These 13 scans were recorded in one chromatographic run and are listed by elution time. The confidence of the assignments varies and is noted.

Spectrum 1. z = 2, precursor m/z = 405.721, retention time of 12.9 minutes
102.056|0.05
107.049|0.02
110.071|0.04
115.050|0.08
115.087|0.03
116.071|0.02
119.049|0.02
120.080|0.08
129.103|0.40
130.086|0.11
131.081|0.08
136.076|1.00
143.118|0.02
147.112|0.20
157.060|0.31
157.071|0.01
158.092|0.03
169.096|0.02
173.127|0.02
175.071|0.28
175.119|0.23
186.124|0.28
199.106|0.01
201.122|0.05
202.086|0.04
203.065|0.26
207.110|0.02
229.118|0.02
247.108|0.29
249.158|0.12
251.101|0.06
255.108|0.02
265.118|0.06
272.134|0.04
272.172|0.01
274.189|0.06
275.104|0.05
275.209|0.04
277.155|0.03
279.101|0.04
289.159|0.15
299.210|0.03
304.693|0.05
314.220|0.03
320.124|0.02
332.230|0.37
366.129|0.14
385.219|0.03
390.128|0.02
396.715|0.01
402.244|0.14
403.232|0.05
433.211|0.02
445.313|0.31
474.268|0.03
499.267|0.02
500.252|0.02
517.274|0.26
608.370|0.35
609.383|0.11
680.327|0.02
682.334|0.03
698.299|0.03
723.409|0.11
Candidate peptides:
- SDYIGKK (99%)
Modified residues: none; Theoretical neutral mass: 809.4283 Da; Residues whose order the peaks leave open: none
Peak assignments: y1+ 147.112, y2+ 275.209, y3+ 332.230, y4+ 445.313, y5+ 608.370, y5++ 304.693, y6+ 723.409, b2+ 203.065, b3+ 366.129, y1-H2O+ 129.103, y1-NH3+ 130.086, y3-H2O+ 314.220, a2+ 175.071, parent-H2O++ 396.715, int GK 186.124, int YI-CO 249.158, int YI 277.155, int IGK 299.210, imm(Y) 136.076

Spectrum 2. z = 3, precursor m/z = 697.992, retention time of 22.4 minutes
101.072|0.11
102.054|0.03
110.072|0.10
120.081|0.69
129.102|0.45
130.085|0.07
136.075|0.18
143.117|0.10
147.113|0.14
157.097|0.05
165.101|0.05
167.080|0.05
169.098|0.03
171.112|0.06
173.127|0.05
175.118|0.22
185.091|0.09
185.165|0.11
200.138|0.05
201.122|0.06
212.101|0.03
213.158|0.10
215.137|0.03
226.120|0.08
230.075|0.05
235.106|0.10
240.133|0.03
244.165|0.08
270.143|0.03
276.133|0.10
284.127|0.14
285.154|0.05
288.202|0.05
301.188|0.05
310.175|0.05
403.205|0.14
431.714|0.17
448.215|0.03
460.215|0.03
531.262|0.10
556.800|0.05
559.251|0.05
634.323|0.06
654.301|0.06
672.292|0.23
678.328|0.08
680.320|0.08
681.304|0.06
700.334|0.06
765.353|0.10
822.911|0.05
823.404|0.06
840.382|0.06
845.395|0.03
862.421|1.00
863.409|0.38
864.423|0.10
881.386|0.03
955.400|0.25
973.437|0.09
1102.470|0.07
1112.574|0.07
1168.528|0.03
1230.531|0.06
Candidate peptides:
- GGDEKGGAPADFQPSFQGGGGR (99%)
Modified residues: none; Theoretical neutral mass: 2090.9406 Da; Residues whose order the peaks leave open: G1-D3, E4-A8, P9-A10
Peak assignments: y1+ 175.118, y5+ 403.205, y6+ 531.262, y7+ 678.328, y8+ 765.353, y9+ 862.421, y9++ 431.714, b3+ 230.075, b8+ 672.292, b10+ 840.382, b11+ 955.400, b12+ 1102.470, b13+ 1230.531, b17++ 845.395, y10-NH3+ 973.437, b5-H2O++ 235.106, int PS-CO 157.097, int PS-H2O 167.080, int AP 169.098, int PS 185.091, int QP 226.120, int APA 240.133, int FQ 276.133, int FQPS 460.215, int PADFQ 559.251, imm(Q) 101.072, imm(E) 102.054, imm(F) 120.081

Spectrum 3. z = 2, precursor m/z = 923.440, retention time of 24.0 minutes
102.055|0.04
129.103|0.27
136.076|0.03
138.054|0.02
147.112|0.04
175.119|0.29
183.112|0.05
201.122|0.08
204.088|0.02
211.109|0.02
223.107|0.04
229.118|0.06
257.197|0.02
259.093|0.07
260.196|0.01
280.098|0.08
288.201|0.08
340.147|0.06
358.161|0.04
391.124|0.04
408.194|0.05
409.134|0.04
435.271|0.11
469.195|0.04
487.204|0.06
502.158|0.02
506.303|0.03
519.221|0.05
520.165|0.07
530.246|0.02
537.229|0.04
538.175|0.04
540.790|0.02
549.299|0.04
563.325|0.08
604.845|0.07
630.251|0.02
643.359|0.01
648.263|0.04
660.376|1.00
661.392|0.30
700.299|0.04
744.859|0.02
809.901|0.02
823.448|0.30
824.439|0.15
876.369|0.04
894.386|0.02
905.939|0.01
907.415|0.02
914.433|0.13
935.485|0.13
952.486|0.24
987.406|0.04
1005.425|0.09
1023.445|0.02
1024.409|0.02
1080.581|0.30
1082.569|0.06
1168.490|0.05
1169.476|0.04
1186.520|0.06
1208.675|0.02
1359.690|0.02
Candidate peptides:
- EVEEC[+47.9847]KKEYPGAFIR (90%)
Modified residues: trioxidation on C5; Theoretical neutral mass: 1844.8615 Da; Residues whose order the peaks leave open: E1-V2
Peak assignments: y1+ 175.119, y2+ 288.201, y3+ 435.271, y4+ 506.303, y5+ 563.325, y6+ 660.376, y7+ 823.448, y8+ 952.486, y9+ 1080.581, y9++ 540.790, y10+ 1208.675, y10++ 604.845, y11+ 1359.690, y12++ 744.859, b2+ 229.118, b3+ 358.161, b4+ 487.204, b7+ 894.386, b8+ 1023.445, y6-NH3+ 643.359, b2-H2O+ 211.109, b3-H2O+ 340.147, b4-H2O+ 469.195, b7-H2O+ 876.369, b8-H2O+ 1005.425, b9-H2O+ 1168.490, b9-NH3+ 1169.476, a1+ 102.055, a2+ 201.122, parent-H2O++ 914.433, int KK 257.197, int EE 259.093, int C[+47.9847]K 280.098, int EC[+47.9847]KK 537.229, int KKEY 549.299, imm(Y) 136.076

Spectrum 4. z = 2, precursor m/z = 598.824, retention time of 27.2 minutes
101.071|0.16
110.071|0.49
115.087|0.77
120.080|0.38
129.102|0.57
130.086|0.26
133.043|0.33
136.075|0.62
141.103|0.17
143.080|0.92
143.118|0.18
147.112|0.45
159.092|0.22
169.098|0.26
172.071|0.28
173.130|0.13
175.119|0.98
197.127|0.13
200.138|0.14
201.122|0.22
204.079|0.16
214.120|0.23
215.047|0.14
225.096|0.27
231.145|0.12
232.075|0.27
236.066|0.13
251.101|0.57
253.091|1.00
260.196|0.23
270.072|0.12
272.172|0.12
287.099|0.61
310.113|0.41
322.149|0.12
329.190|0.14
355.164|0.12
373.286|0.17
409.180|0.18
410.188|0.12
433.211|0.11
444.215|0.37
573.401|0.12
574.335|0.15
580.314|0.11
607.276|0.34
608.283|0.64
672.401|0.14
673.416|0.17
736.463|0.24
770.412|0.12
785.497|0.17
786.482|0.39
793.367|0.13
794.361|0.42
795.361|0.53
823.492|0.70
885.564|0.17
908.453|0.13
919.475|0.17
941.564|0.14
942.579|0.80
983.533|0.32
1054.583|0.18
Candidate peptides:
- AAAC[+57.0215]SYTVIIK (99%)
Modified residues: carbamidomethylation on C4; Theoretical neutral mass: 1195.6271 Da; Residues whose order the peaks leave open: T7-V8
Peak assignments: y1+ 147.112, y2+ 260.196, y3+ 373.286, y5+ 573.401, y6+ 736.463, y7+ 823.492, y8+ 983.533, b2+ 143.080, b3+ 214.120, y1-H2O+ 129.102, y1-NH3+ 130.086, a2+ 115.087, imm(C(cam)) 133.043, imm(Y) 136.075

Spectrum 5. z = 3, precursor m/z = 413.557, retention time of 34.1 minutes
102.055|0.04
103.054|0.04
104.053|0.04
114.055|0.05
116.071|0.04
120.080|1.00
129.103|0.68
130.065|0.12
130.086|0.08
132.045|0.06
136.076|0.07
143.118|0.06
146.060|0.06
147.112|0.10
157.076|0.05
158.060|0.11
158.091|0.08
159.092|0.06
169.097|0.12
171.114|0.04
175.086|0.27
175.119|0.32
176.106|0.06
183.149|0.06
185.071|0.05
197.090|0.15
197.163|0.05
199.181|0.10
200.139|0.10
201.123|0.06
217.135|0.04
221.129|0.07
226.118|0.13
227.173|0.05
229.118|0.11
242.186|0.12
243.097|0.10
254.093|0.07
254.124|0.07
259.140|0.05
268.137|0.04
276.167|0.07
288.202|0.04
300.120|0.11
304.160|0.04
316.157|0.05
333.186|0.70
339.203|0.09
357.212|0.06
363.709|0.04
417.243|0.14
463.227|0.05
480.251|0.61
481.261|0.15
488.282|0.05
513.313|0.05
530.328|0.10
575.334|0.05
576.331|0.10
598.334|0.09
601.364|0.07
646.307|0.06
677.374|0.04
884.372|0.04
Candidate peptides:
- LKIDSW[+15.9949]FGTR (70%)
Peak assignments: y1+ 175.119, y2+ 276.167, y3+ 333.186, y4+ 480.251, y7+ 884.372, b2+ 242.186, y1-NH3+ 158.091, y2-NH3+ 259.140, y3-NH3+ 316.157, y4-NH3+ 463.227, int ID-CO 201.123, int ID 229.118, int KID 357.212, imm(F) 120.080, imm(W) 159.092

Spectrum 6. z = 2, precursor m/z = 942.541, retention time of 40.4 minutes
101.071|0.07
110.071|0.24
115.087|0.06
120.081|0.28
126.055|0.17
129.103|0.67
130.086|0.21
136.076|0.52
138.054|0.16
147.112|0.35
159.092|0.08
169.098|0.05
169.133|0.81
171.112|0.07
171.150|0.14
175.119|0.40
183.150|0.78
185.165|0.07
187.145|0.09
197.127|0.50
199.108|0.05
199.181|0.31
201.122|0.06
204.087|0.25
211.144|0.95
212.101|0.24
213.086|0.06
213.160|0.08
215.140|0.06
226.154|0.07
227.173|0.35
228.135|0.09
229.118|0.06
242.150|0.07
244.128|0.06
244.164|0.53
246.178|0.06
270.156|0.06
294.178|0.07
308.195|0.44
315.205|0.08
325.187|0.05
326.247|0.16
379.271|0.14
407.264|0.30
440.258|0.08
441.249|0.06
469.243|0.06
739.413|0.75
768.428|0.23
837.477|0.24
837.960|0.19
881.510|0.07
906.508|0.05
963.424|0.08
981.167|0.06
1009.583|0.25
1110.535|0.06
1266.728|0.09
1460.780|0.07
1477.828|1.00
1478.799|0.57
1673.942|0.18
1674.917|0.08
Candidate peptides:
- PIPVPNSGIQISQLGHVK (99%)
Modified residues: none; Theoretical neutral mass: 1883.0629 Da; Residues whose order the peaks leave open: P1-I2, P5-N6, S7-I9, S12-L14, G15-H16
Peak assignments: y1+ 147.112, y2+ 246.178, y4+ 440.258, y7+ 768.428, y8+ 881.510, y9+ 1009.583, y12+ 1266.728, y14+ 1477.828, y14++ 739.413, y16+ 1673.942, y16++ 837.477, b2+ 211.144, b3+ 308.195, b4+ 407.264, y1-H2O+ 129.103, y1-NH3+ 130.086, y14-NH3+ 1460.780, a2+ 183.150, a4+ 379.271, int PV-CO 169.133, int GI 171.112, int PV 197.127, int IS 201.122, int PN 212.101, int IQ 242.150, int PVP 294.178, int PNSGI 469.243, imm(Q) 101.071, imm(H) 110.071

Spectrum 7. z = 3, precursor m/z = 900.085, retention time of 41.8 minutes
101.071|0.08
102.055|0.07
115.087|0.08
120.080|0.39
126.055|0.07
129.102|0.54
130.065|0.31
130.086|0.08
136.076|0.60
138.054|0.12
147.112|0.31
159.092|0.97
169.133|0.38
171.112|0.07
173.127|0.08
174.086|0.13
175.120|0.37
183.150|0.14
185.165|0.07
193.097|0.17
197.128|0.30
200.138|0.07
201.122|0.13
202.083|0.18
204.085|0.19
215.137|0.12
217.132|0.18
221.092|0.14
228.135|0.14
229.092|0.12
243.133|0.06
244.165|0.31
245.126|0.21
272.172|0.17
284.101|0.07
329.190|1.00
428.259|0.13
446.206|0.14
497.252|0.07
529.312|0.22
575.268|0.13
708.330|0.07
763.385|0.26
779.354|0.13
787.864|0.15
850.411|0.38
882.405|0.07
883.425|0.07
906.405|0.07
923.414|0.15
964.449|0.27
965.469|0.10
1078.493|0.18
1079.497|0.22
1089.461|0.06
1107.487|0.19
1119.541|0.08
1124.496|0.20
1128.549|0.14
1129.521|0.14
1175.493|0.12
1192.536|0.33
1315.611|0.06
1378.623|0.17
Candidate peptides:
- NSPFFTTNSGAPVWNNNSSM[+15.9949]TVGPR (99%)
Modified residues: oxidation on M20; Theoretical neutral mass: 2697.2242 Da; Residues whose order the peaks leave open: N1-S2, P3-F4, F5-A11, P12-V13, S19-M20
Peak assignments: y1+ 175.120, y2+ 272.172, y3+ 329.190, y4+ 428.259, y5+ 529.312, y7+ 763.385, y8+ 850.411, y9+ 964.449, y10+ 1078.493, y11+ 1192.536, y12+ 1378.623, y14++ 787.864, b2+ 202.083, b4+ 446.206, b11+ 1124.496, y11-NH3+ 1175.493, y14-NH3++ 779.354, b5-H2O+ 575.268, b11-NH3+ 1107.487, a2+ 174.086, int PV-CO 169.133, int TV-CO 173.127, int PV 197.128, int TV 201.122, int PF-CO 217.132, int NN 229.092, int PF 245.126, int PVWN 497.252, imm(F) 120.080, imm(W) 159.092, y10+ iso1 1079.497

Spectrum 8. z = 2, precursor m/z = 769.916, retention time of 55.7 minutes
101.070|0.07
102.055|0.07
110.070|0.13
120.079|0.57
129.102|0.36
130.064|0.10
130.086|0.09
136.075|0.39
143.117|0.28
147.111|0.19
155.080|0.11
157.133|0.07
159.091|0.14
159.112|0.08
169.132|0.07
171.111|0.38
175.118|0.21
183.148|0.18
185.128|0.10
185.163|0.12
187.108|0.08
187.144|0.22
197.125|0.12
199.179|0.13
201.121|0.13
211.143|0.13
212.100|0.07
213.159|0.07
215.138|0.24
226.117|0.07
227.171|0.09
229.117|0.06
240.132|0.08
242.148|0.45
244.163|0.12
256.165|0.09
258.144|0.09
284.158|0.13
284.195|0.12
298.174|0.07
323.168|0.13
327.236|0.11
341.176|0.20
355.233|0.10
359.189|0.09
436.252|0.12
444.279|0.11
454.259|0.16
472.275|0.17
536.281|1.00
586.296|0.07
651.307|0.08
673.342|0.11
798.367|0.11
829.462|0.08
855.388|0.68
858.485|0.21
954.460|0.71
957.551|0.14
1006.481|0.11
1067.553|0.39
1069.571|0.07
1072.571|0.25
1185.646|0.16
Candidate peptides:
- GLSTLIVGFDPYTR (99%)
Modified residues: none; Theoretical neutral mass: 1537.8140 Da; Residues whose order the peaks leave open: G1-L2, P11-T13
Peak assignments: y1+ 175.118, y4+ 536.281, y5+ 651.307, y6+ 798.367, y7+ 855.388, y8+ 954.460, y9+ 1067.553, b2+ 171.111, b3+ 258.144, b4+ 359.189, b5+ 472.275, b3-H2O+ 240.132, b4-H2O+ 341.176, b5-H2O+ 454.259, a2+ 143.117, a5+ 444.279, int IV-CO 185.163, int TL-CO 187.144, int LS 201.121, int IV 213.159, int TL 215.138, imm(F) 120.079, imm(Y) 136.075

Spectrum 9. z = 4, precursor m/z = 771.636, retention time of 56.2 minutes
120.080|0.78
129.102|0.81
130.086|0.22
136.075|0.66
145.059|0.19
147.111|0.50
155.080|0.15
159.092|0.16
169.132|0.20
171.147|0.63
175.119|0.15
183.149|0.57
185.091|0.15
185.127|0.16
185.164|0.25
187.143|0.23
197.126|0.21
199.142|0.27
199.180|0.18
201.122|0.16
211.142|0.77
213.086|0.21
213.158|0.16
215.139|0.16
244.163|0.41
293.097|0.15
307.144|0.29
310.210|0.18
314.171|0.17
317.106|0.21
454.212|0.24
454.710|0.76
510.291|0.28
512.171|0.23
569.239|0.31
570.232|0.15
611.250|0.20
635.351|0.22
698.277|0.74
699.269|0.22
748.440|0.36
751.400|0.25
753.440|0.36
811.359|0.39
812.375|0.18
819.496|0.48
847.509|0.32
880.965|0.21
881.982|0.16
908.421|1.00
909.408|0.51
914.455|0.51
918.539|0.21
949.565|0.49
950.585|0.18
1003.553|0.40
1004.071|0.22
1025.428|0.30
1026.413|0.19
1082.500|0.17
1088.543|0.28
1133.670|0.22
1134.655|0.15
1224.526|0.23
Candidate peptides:
- VVDLAHLVASKWP[+15.9949]GAEAVGSGDPLEDFC[+57.0215]K (35%)
- VVDLAHLVASKW[+15.9949]PGAEAVGSGDPLEDFC[+57.0215]K (35%)
The fragments leave the site open.
Peak assignments for the first candidate: y1+ 147.111, y2+ 307.144, y3+ 454.212, y4+ 569.239, y5+ 698.277, y6+ 811.359, y7+ 908.421, y7++ 454.710, y11+ 1224.526, b2+ 199.142, b3+ 314.171, b6+ 635.351, b7+ 748.440, b8+ 847.509, b9+ 918.539, b11+ 1133.670, b17++ 880.965, b22++ 1088.543, y1-H2O+ 129.102, y1-NH3+ 130.086, a2+ 171.147, int GS 145.059, int PL-CO 183.149, int DP-CO 185.091, int LA 185.127, int LV-CO 185.164, int PL 211.142, int DP 213.086, int LV 213.158, imm(F) 120.080, imm(W) 159.092

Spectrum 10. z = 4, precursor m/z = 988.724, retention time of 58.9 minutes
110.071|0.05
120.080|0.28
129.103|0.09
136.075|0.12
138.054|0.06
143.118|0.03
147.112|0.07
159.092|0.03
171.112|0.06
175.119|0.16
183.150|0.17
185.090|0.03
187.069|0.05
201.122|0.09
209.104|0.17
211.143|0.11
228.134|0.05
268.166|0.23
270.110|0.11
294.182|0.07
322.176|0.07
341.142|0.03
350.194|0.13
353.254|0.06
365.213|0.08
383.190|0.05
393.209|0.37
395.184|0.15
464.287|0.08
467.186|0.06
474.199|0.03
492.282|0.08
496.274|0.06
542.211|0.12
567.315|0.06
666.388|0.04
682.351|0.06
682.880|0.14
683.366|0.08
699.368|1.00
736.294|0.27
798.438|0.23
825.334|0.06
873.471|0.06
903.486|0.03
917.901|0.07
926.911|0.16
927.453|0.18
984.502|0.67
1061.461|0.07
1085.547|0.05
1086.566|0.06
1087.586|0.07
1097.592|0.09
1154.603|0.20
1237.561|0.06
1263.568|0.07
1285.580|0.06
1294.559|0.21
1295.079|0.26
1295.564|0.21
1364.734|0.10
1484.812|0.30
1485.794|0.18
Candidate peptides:
- AHWM[+15.9949]PGEPRPAYLDGSAPGDFGFDPLGLGEVPANLER (80%)
- AHWMP[+15.9949]GEPRPAYLDGSAPGDFGFDPLGLGEVPANLER (5%)
The fragments leave the site open.
Peak assignments for the first candidate: y1+ 175.119, y6+ 699.368, y6++ 350.194, y7+ 798.438, y9+ 984.502, y10+ 1097.592, y11+ 1154.603, y13+ 1364.734, y13++ 682.880, b2+ 209.104, b3+ 395.184, b4+ 542.211, b7+ 825.334, b17++ 926.911, b20++ 1061.461, b24++ 1294.559, y6-NH3+ 682.351, b17-H2O++ 917.901, b24-H2O++ 1285.580, int LG-CO 143.118, int LG 171.112, int PL-CO 183.150, int GE 187.069, int PL 211.143, int NL 228.134, int APGD 341.142, int DPLG 383.190, int DFGF 467.186, imm(H) 110.071, imm(F) 120.080, imm(Y) 136.075, imm(W) 159.092

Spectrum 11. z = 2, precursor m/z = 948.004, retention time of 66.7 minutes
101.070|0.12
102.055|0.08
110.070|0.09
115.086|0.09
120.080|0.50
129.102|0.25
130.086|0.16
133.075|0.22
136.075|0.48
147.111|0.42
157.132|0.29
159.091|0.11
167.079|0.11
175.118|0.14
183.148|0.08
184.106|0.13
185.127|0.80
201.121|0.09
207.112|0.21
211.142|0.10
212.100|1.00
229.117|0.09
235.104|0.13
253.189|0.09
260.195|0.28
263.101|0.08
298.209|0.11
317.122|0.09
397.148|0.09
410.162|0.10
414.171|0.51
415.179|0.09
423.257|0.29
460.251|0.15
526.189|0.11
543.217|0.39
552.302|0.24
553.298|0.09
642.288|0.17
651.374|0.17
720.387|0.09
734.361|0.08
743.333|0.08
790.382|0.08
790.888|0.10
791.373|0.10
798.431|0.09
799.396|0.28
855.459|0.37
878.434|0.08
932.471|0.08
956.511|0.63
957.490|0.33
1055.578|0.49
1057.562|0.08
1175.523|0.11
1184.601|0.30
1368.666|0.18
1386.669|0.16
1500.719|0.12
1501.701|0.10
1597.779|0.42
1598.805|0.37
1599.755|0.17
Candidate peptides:
- LAIPNW[+15.9949]EVTGFVEYIK (90%)
Modified residues: oxidation on W6; Theoretical neutral mass: 1893.9877 Da; Residues whose order the peaks leave open: L1-A2
Peak assignments: y1+ 147.111, y2+ 260.195, y3+ 423.257, y4+ 552.302, y5+ 651.374, y6+ 798.431, y7+ 855.459, y8+ 956.511, y9+ 1055.578, y10+ 1184.601, y11+ 1386.669, y12+ 1500.719, y13+ 1597.779, y13++ 799.396, b2+ 185.127, b3+ 298.209, y1-H2O+ 129.102, y1-NH3+ 130.086, y11-H2O+ 1368.666, y13-H2O++ 790.382, y13-NH3++ 790.888, a2+ 157.132, int IP-CO 183.148, int PN-CO 184.106, int VT 201.121, int IP 211.142, int PN 212.100, int EV 229.117, int NW[+15.9949] 317.122, int PNW[+15.9949]E 543.217, int PNW[+15.9949]EV 642.288, int PNW[+15.9949]EVT 743.333, imm(E) 102.055, imm(F) 120.080, imm(Y) 136.075, imm(W) 159.091

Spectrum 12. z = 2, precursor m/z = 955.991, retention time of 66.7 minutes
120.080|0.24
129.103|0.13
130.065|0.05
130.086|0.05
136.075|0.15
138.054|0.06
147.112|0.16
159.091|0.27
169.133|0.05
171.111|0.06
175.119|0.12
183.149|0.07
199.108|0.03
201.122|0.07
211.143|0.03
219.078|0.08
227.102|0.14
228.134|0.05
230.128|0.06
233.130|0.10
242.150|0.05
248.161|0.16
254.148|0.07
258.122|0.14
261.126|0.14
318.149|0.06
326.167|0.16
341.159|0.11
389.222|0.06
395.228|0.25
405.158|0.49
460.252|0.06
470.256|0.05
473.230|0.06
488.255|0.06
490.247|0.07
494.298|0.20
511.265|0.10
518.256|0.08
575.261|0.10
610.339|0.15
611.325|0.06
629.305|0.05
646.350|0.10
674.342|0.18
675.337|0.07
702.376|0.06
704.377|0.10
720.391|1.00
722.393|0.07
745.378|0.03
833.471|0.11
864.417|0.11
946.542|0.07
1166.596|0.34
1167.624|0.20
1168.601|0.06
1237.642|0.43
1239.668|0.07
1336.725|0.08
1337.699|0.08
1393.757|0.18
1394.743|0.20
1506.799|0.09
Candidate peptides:
- WAM[+15.9949]LGVAGM[+31.9898]LLPEVFTK (85%)
Modified residues: oxidation on M3 and dioxidation on M9; Theoretical neutral mass: 1909.9682 Da; Residues whose order the peaks leave open: W1-A2, G8-L10, P12-E13
Peak assignments: y1+ 147.112, y2+ 248.161, y3+ 395.228, y4+ 494.298, y6+ 720.391, y7+ 833.471, y10+ 1166.596, y11+ 1237.642, y12+ 1336.725, y13+ 1393.757, y14+ 1506.799, b2+ 258.122, b3+ 405.158, b5+ 575.261, b6+ 674.342, b7+ 745.378, y1-H2O+ 129.103, y1-NH3+ 130.086, y6-H2O+ 702.376, b3-CH4SO+ 341.159, b5-CH4SO+ 511.265, a2+ 230.128, int LG 171.111, int LP-CO 183.149, int PE-CO 199.108, int LP 211.143, int AM[+15.9949] 219.078, int PE 227.102, int GVA 228.134, int M[+15.9949]L-CO 233.130, int M[+15.9949]L 261.126, int M[+15.9949]LG 318.149, int PEV 326.167, imm(F) 120.080, imm(W) 159.091

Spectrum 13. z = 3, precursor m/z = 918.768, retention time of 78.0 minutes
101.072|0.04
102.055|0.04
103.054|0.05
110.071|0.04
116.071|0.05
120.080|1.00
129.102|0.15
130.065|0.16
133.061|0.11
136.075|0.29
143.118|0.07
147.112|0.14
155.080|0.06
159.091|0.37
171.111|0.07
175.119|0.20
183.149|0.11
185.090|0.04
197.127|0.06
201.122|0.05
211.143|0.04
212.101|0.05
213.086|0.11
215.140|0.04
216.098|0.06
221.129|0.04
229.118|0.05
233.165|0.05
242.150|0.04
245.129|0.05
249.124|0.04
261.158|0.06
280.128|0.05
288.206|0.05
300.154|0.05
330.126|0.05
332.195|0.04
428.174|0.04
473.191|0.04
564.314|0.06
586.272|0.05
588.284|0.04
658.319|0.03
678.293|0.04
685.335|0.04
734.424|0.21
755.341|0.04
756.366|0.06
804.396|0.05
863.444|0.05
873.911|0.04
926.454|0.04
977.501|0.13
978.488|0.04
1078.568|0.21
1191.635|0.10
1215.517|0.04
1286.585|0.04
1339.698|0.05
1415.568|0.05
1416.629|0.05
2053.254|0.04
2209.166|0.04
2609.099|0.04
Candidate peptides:
- ETFAWMHYYWFLTNEGIEFLR selected as M+1 (90%)
Modified residues: none; Theoretical neutral mass: 2752.2784 Da; Residues whose order the peaks leave open: E1-W10, N14-E15, G16-I17, E18-F19
Peak assignments: y1+ 175.119, y2+ 288.206, y4+ 564.314, y6+ 734.424, y8+ 977.501, y9+ 1078.568, y10+ 1191.635, b10+ 1415.568, b2-H2O+ 213.086, a1+ 102.055, int GI-CO 143.118, int GI 171.111, int LT-H2O 197.127, int LT 215.140, int TN 216.098, int TF-CO 221.129, int FL-CO 233.165, int TF 249.124, int FL 261.158, int EGI 300.154, imm(H) 110.071, imm(F) 120.080, imm(Y) 136.075, imm(W) 159.091

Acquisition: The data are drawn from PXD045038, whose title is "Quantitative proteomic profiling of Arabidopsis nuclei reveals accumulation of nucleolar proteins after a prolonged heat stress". The sample was obtained from Arabidopsis thaliana. Percoll-gradient nuclei isolation from seedlings; nuclear proteins stacked in SDS-PAGE gel, in-gel trypsin digestion; nanoAcquity nanoLC coupled to Q Exactive Plus, data-dependent acquisition, label-free XIC quantification (Proline). Experimental condition: strain: Col-0; material: seedling nuclei; time: 15-day-old seedlings; medium: MS medium with 1% sucrose; extract: nuclear protein extract. Protein digestion was performed with trypsin. Source instrument: Q Exactive Plus.